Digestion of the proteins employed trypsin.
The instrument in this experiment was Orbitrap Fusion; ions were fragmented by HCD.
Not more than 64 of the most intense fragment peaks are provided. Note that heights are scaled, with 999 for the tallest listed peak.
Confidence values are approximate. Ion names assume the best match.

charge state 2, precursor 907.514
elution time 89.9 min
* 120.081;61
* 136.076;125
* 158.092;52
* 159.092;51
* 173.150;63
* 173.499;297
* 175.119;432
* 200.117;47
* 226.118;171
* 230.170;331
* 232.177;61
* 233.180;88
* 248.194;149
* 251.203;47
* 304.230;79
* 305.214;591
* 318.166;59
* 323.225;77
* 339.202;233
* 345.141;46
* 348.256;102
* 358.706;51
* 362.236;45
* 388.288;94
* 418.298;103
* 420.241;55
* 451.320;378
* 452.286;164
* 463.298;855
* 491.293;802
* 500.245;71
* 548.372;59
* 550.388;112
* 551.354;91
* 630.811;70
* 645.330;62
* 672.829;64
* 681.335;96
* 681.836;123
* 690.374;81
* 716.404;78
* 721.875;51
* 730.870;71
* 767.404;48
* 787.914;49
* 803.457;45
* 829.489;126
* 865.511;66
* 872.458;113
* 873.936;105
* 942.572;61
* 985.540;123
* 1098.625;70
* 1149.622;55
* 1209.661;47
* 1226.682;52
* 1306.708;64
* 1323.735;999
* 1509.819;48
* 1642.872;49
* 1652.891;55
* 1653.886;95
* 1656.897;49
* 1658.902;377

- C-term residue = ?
  It is arginine (R).

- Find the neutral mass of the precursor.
  1813.013 Da, calculated as (m/z − 1.00728) × 2.

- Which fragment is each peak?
  175.119 [y1 +R]; 645.330 [y5]; 872.458 [y7 +VQ]; 985.540 [y8 +I]; 1098.625 [y9 +L]; 1226.682 [y10 +Q]; 1323.735 [y11 +P]; 491.293 [b1 +[+304.2071]-W]; 716.404 [b3 +PQ]; 829.489 [b4 +L]; 942.572 [b5 +I]; 158.092 [y1-NH3]; 500.245 [y4-NH3]; 1209.661 [y10-NH3]; 1306.708 [y11-NH3]; 463.298 [a1]; 226.118 [PQ internal]; 339.202 [PQL internal]; 452.286 [PQLI internal]; 551.354 [PQLIV internal]; 159.092 [immonium W]; 305.214 [intact tag]

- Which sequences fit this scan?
  [+304.2071]-WPQLIVQQNLDR (confidence 99%)

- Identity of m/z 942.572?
  The peak at m/z 942.572 belongs to b5, i.e. the first 5 residues (WPQLI), charge 1+.

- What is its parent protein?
  Protocadherin 9 (Pcdh9, A0A8I5ZK96), residues 201 to 212.